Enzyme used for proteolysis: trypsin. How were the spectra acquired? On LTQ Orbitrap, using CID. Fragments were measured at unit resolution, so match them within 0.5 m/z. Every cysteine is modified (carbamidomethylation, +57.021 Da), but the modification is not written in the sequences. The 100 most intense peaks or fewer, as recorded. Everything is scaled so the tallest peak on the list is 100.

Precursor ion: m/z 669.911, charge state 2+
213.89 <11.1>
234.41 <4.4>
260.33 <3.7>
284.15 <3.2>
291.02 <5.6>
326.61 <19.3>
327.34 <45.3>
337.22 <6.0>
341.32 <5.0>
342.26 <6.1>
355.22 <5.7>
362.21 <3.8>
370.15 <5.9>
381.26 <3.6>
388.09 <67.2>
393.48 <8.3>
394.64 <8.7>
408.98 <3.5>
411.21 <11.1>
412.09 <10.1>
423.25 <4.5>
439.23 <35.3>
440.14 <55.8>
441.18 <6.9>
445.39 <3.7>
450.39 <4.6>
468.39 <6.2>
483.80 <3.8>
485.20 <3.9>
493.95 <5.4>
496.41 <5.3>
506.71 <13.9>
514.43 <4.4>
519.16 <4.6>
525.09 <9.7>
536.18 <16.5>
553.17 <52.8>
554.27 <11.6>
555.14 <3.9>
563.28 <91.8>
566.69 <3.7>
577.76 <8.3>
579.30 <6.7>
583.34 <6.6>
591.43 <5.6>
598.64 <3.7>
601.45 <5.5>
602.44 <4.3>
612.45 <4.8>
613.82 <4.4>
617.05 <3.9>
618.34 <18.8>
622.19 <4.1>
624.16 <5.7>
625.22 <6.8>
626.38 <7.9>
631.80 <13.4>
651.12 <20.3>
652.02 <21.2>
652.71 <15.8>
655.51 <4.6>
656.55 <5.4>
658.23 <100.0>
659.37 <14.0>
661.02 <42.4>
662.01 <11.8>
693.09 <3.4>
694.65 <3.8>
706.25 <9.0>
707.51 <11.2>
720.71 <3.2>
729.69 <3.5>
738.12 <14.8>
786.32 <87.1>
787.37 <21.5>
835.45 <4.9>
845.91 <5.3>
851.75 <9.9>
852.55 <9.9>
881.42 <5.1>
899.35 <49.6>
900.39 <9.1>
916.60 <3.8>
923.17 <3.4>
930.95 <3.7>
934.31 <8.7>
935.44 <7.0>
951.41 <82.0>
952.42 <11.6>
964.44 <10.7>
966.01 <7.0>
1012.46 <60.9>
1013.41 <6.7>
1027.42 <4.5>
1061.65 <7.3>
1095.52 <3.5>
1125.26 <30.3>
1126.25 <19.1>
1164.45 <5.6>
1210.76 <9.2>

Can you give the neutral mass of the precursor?
1337.807 Da [(m/z − 1.00728) × 2].

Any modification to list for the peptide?
None to report.

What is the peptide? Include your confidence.
  NVILIKGNVPGSK, 0.99

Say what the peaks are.
y3 at 291.02, y4 at 388.09, y7 at 658.23, y8 at 786.32, y9 at 899.35, y10 at 1012.46, y10++ at 506.71, y11++ at 563.28, b2 at 213.89, b4 at 440.14, b5 at 553.17, b9 at 951.41, y9-H2O at 881.42, b4-NH3 at 423.25, b5-NH3 at 536.18, b8-NH3 at 835.45, precursor-H2O++ at 661.02, b4 iso1 at 441.18, b5 iso1 at 554.27, y7 iso1 at 659.37, y8 iso1 at 787.37, y9 iso1 at 900.39, b9 iso1 at 952.42, y10 iso1 at 1013.41

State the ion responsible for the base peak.
The identity of the m/z 658.23 peak is y7: the last 7 residues (GNVPGSK), charge 1+.

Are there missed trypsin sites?
No cut occurred after K6, so the count is 1.

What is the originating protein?
Large ribosomal subunit protein uL3 (rplC, A0A2T5IPA3), residues 185 to 197.

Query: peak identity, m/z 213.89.
For m/z 213.89, the assignment is b2: the first 2 residues (NV), charge 1+.